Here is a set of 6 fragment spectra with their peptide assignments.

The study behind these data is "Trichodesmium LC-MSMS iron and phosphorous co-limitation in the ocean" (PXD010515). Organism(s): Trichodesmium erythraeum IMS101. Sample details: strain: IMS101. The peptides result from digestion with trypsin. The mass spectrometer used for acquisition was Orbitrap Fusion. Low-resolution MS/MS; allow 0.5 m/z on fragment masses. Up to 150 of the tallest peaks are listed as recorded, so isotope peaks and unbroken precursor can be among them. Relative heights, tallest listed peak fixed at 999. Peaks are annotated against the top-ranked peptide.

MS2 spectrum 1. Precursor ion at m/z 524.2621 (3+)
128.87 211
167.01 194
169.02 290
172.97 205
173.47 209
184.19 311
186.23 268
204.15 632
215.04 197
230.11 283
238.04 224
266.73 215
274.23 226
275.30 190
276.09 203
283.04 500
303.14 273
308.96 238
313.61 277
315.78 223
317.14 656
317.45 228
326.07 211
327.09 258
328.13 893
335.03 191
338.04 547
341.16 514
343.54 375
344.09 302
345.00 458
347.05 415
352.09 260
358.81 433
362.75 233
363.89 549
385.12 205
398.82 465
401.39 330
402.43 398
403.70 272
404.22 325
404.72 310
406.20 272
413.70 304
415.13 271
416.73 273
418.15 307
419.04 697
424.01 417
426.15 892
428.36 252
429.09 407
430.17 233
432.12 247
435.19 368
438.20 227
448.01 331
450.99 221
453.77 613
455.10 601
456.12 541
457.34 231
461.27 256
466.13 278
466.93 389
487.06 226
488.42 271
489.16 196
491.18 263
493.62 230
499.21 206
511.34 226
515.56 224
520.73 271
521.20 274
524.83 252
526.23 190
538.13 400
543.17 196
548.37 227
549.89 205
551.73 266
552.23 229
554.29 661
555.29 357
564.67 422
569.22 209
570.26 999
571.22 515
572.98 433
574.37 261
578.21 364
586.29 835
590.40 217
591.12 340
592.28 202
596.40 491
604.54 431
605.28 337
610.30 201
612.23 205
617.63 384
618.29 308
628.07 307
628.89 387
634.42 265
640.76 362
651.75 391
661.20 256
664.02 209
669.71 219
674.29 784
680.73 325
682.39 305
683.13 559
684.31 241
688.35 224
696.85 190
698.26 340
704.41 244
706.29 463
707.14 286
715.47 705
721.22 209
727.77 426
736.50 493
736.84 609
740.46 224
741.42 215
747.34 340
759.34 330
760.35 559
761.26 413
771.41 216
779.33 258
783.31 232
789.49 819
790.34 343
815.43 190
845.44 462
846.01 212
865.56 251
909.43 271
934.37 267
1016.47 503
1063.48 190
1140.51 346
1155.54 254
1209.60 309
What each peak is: 204.15 = y2+ +GK, 317.14 = y3+ +L, 432.12 = y4+ +D, 674.29 = y7+ +GAN, 1016.47 = y10+ +NID, 572.98 = y11++ +K, 736.84 = y14++ +PDD, 570.26 = b11++, 628.07 = b12++ +D
Proposed sequence: VPDDKNIDGANDLGK
Est. probability: 99%
PTMs: none | Share of listed intensity explained: 10% | Backbone bonds with an ion: 7 of 14 | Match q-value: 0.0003 | From protein: Peptidase-like (Tery_1461, Q115S3) | Position in protein: 222-236 | Precursor neutral mass: 1569.764 Da

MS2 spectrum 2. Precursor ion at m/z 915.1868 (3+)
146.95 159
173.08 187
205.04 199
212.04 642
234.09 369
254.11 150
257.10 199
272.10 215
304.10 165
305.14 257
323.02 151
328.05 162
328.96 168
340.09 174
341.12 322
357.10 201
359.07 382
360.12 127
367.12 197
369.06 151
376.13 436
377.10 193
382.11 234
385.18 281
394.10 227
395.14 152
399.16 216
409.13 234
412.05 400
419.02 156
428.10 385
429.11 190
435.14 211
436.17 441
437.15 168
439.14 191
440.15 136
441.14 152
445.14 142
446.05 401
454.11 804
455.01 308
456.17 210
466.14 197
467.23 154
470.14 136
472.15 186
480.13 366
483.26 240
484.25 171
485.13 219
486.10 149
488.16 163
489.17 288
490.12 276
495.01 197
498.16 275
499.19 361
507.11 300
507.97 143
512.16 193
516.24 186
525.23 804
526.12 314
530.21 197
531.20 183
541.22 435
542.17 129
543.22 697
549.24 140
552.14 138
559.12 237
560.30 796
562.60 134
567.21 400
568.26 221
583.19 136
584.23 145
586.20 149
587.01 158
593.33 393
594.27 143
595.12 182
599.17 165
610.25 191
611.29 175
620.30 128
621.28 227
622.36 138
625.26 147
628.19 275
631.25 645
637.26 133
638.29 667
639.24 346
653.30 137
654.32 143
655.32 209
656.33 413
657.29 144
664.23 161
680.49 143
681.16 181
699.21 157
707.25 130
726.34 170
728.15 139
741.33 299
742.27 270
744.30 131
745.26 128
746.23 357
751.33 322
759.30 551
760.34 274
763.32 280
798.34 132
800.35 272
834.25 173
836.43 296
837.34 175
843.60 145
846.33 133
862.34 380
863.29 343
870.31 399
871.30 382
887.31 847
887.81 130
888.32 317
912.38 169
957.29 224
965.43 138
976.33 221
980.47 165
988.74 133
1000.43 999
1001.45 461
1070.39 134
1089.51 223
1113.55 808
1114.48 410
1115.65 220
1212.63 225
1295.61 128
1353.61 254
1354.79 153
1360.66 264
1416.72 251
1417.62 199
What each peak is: 146.95 = y1+ +K, 234.09 = y2+ +S, 305.14 = y3+ +A, 376.13 = y4+ +A, 489.17 = y5+ +I, 560.30 = y6+ +A, 631.25 = y7+ +A, 759.30 = y8+ +Q, 887.31 = y9+ +Q, 1000.43 = y10+ +L, 1113.55 = y11+ +L, 1212.63 = y12+ +V, 680.49 = y13++ +M(ox), 1416.72 = y14+ +G, 272.10 = b3+ +ASI, 543.22 = b6+ +GTL, 656.33 = b7+ +I, 980.47 = b10+ +IPN, 472.15 = y5-NH3+, 525.23 = b6-H2O+, 638.29 = b7-H2O+, 751.33 = b8-H2O+, 526.12 = b6-H2O+ 13C, 639.24 = b7-H2O+ 13C, 657.29 = b7+ 13C, 760.34 = y8+ 13C, 1001.45 = y10+ 13C, 1114.48 = y11+ 13C, 1417.62 = y14+ 13C
Proposed sequence: ASIGTLIIPNFSIGM(ox)VLLQQAAIAASK
Est. probability: 99%
PTMs: oxidation on M15 | Share of listed intensity explained: 32% | Backbone bonds with an ion: 18 of 26 | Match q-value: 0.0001 | From protein: 4-hydroxy-tetrahydrodipicolinate reductase (dapB, Q10YI1) | Position in protein: 127-153 | Precursor neutral mass: 2742.539 Da

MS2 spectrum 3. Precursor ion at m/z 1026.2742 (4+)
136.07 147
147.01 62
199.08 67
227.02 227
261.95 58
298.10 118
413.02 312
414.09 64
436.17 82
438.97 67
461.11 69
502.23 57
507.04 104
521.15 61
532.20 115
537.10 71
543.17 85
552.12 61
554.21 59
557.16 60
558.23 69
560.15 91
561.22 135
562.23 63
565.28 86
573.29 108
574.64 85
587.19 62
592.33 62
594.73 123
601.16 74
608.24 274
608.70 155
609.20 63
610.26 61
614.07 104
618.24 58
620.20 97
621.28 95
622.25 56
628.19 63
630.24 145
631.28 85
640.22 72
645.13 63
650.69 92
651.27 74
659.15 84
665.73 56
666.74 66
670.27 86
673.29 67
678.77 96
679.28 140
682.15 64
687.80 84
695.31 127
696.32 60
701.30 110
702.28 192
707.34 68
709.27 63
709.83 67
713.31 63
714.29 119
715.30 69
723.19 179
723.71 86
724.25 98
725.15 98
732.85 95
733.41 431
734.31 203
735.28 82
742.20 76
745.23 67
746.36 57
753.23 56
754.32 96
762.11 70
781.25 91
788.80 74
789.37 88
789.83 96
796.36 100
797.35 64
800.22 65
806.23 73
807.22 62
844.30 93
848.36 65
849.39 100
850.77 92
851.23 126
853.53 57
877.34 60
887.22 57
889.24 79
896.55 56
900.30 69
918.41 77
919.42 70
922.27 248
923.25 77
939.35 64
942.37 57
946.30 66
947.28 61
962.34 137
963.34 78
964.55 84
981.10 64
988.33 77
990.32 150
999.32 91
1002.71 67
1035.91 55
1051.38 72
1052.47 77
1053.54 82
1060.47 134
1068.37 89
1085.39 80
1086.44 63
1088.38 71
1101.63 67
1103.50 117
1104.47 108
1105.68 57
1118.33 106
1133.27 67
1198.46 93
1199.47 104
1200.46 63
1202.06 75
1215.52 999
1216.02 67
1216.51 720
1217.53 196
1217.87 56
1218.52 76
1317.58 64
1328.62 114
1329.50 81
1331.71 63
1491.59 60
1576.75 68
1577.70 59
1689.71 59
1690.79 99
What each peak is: 147.01 = y1+ +K, 502.23 = y4+ +NLQ, 573.29 = y5+ +A, 630.24 = y6+ +G, 701.30 = y7+ +A, 848.36 = y8+ +F, 962.34 = y9+ +N, 1215.52 = y12+ +PGV, 608.24 = y12++, 1328.62 = y13+ +L, 1690.79 = y16+ +QAY, 227.02 = b2+ +LL, 298.10 = b3+ +A, 620.20 = b6+ +NAH, 733.41 = b7+ +L, 1103.50 = b11+, 1317.58 = b13+ +LT, 687.80 = b14++ +G, 723.19 = b15++ +A, 1576.75 = b16+ +M, 788.80 = b16++, 1689.71 = b17+ +L, 1051.38 = b21++, 1199.47 = b12-NH3+, 199.08 = a2+, 136.07 = Imm-Y, 734.31 = b7+ 13C, 963.34 = y9+ 13C, 1200.46 = b12-NH3+ 13C, 1329.50 = y13+ 13C, 1577.70 = b16+ 13C
Proposed sequence: LLANAHLPGTDLTGAMLPEADFYQAYLPGVNFAGANLQK
Est. probability: 99%
PTMs: none | Share of listed intensity explained: 30% | Backbone bonds with an ion: 21 of 38 | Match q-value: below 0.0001 | From protein: Pentapeptide repeat (Tery_4286, Q10WU2) | Position in protein: 23-61 | Precursor neutral mass: 4101.068 Da

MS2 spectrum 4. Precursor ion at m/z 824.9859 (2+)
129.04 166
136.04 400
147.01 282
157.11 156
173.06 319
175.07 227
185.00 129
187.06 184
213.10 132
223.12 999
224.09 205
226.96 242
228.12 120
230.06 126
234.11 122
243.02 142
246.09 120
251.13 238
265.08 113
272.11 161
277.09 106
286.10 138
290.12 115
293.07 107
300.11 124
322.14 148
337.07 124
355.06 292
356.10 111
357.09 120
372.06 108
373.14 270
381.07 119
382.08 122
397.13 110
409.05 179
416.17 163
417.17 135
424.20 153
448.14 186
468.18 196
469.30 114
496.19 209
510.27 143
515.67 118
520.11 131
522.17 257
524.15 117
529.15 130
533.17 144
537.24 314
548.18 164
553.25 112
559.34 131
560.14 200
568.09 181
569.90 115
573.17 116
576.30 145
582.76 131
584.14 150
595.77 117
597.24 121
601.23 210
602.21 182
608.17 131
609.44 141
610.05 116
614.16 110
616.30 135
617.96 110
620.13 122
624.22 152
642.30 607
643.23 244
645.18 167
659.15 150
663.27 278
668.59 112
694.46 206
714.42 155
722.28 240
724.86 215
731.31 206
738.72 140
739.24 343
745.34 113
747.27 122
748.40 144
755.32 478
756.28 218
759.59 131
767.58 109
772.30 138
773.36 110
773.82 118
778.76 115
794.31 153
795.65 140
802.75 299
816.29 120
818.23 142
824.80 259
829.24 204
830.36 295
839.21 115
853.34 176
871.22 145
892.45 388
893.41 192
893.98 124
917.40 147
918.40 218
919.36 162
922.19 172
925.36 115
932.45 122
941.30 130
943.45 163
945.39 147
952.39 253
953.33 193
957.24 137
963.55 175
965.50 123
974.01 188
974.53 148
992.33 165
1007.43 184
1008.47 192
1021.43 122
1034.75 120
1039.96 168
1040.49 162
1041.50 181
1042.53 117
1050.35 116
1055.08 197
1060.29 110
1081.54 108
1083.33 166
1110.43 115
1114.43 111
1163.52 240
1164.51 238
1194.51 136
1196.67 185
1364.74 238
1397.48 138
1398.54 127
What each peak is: 147.01 = y1+ +K, 246.09 = y2+ +V, 416.17 = y4+ +VA, 642.30 = y6+ +PE, 755.32 = y7+ +L, 892.45 = y8+ +H, 963.55 = y9+ +A, 1163.52 = y11+ +SL, 173.06 = b2+ +TA, 286.10 = b3+ +I, 373.14 = b4+ +S, 573.17 = b6+ +LS, 1007.43 = b10+, 129.04 = y1-H2O+, 300.11 = y3-NH3+, 355.06 = b4-H2O+, 468.18 = b5-H2O+, 739.24 = y14++ or b8-H2O+, 643.23 = y6+ 13C, 756.28 = y7+ 13C, 893.41 = y8+ 13C
Proposed sequence: TAISLSLAHLPEVAVK
Est. probability: 99%
PTMs: none | Share of listed intensity explained: 20% | Backbone bonds with an ion: 12 of 15 | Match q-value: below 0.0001 | From protein: FIST C-domain domain-containing protein (Tery_3390, Q10Z33) | Position in protein: 87-102 | Precursor neutral mass: 1647.957 Da

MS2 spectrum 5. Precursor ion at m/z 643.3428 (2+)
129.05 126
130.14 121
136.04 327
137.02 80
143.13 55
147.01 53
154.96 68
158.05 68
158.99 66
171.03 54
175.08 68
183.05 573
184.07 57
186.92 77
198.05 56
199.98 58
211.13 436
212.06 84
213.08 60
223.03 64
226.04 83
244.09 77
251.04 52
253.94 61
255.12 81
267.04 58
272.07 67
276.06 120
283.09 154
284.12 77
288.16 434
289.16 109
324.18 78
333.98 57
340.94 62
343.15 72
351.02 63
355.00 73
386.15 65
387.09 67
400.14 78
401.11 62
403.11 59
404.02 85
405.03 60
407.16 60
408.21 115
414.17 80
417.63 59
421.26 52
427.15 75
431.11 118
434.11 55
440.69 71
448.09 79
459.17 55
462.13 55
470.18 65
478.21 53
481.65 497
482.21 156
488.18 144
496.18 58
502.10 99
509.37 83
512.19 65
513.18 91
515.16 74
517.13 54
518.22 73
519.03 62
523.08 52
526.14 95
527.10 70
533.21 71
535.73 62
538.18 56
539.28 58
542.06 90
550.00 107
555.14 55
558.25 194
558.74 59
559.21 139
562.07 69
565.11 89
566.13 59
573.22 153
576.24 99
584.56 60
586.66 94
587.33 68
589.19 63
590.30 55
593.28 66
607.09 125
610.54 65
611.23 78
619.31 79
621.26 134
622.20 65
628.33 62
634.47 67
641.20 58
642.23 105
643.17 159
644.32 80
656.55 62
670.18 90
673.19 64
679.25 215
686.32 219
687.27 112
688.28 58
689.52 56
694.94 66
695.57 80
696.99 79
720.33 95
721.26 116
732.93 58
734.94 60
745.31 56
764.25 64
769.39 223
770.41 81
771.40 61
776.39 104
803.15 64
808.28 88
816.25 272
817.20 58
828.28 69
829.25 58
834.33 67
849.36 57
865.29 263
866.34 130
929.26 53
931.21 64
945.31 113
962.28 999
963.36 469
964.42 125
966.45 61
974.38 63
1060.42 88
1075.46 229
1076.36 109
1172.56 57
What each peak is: 147.01 = y1+ +K, 276.06 = y2+ +E, 404.02 = y3+ +Q, 679.25 = y5+ +FQ, 808.28 = y6+ +E, 865.29 = y7+ +G, 962.28 = y8+ +P, 481.65 = y8++, 1075.46 = y9+ +L, 1172.56 = y10+ +P, 211.13 = b2+ +LP, 324.18 = b3+ +L, 421.26 = b4+ +P, 478.21 = b5+ +G, 129.05 = y1-H2O+, 386.15 = y3-H2O+, 387.09 = y3-NH3+, 515.16 = y4-NH3+, 945.31 = y8-NH3+, 403.11 = b4-H2O+, 183.05 = a2+, 866.34 = y7+ 13C, 963.36 = y8+ 13C, 1076.36 = y9+ 13C
Proposed sequence: LPLPGEFQQEK
Est. probability: 99%
PTMs: none | Share of listed intensity explained: 32% | Backbone bonds with an ion: 9 of 10 | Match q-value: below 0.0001 | From protein: Precorrin-3 methyltransferase (Tery_4366, Q10WL6) | Position in protein: 367-377 | Precursor neutral mass: 1284.671 Da

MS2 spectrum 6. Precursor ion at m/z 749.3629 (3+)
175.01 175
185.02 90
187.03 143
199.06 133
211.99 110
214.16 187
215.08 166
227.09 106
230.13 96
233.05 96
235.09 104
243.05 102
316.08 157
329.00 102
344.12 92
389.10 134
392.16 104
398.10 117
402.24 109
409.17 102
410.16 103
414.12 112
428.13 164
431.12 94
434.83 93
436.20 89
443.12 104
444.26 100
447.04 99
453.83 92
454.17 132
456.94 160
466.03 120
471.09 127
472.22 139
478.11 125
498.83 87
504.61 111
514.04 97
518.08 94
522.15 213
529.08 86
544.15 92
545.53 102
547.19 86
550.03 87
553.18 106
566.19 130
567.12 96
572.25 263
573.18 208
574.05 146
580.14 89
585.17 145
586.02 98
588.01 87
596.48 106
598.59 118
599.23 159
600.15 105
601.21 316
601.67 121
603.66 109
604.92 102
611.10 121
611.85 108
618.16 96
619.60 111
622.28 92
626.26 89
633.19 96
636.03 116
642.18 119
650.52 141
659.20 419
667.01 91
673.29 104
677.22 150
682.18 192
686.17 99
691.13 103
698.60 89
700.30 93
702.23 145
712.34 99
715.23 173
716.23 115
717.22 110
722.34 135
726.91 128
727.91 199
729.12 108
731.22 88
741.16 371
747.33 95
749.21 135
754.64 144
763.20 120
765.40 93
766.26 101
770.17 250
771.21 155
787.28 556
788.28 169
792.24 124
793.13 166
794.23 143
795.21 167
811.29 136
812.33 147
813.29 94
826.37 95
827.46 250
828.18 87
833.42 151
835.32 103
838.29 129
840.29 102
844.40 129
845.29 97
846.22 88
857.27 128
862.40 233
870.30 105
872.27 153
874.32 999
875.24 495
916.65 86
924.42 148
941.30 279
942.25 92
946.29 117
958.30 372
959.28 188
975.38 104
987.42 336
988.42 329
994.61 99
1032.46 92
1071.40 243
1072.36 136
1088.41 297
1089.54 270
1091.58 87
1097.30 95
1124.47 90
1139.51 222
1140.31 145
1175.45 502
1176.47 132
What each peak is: 175.01 = y1+ +R, 409.17 = y3+ +YA, 572.25 = y4+ +Y, 659.20 = y5+ +S, 787.28 = y6+ +Q, 874.32 = y7+ +S, 987.42 = y8+ +L, 1088.41 = y9+ +T, 1175.45 = y10+ +S, 766.26 = y13++ +ENI, 472.22 = b4+, 601.21 = b5+ +E, 715.23 = b6+ +N, 958.30 = b8+ +EN, 1071.40 = b9+ +I, 454.17 = b4-H2O+, 941.30 = b8-NH3+, 788.28 = y6+ 13C, 875.24 = y7+ 13C, 942.25 = b8-NH3+ 13C, 959.28 = b8+ 13C, 1072.36 = b9+ 13C, 1176.47 = y10+ 13C
Proposed sequence: FPNIENENISTLSQSYYAR
Est. probability: 99%
PTMs: none | Share of listed intensity explained: 29% | Backbone bonds with an ion: 13 of 18 | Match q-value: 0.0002 | From protein: Glycine dehydrogenase (decarboxylating) (gcvP, Q10UY1) | Position in protein: 466-484 | Precursor neutral mass: 2245.067 Da